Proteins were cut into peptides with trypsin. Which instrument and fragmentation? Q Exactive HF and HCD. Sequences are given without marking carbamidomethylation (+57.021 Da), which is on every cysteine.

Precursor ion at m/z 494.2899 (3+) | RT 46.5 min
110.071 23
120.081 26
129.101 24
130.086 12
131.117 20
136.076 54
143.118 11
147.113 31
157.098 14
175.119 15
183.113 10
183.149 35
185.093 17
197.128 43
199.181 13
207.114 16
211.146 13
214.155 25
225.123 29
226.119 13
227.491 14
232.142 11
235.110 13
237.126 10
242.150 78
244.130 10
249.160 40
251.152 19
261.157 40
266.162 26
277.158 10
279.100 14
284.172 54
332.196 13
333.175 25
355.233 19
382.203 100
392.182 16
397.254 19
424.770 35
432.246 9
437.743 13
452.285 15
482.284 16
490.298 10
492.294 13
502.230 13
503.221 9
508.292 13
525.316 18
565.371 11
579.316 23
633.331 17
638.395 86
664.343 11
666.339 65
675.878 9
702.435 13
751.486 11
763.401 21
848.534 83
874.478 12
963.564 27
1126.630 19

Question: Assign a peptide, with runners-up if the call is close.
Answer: {"IQLYDPILQIHK": 0.99}

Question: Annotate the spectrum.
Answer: 110.071 [Imm-H]; 129.101 [y1-H2O]; 130.086 [y1-NH3]; 136.076 [Imm-Y]; 147.113 [y1]; 183.149 [int. PI-CO]; 211.146 [int. PI]; 214.155 [a2]; 225.123 [b2-NH3]; 242.150 [b2]; 251.152 [int. IH]; 266.162 [y2-H2O]; 279.100 [int. YD]; 284.172 [y2]; 355.233 [b3]; 392.182 [int. LYD]; 397.254 [y3]; 424.770 [y7++]; 452.285 [int. PILQ]; 482.284 [y8++]; 492.294 [int. LQIH]; 508.292 [y4-NH3]; 525.316 [y4]; 565.371 [int. PILQI]; 633.331 [b5]; 638.395 [y5]; 675.878 [y11-NH3++]; 702.435 [int. PILQIH]; 751.486 [y6]; 848.534 [y7]; 963.564 [y8]; 1126.630 [y9]

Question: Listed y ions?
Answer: y1, y2, y3, y4, y5, y6, y7, y8 and y9.

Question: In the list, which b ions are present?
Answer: b2, b3 and b5.

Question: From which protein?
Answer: Lipopolysaccharide-binding protein (LBP, Q2TBI0), residues 456 to 467.

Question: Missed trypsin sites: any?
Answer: The peptide contains none.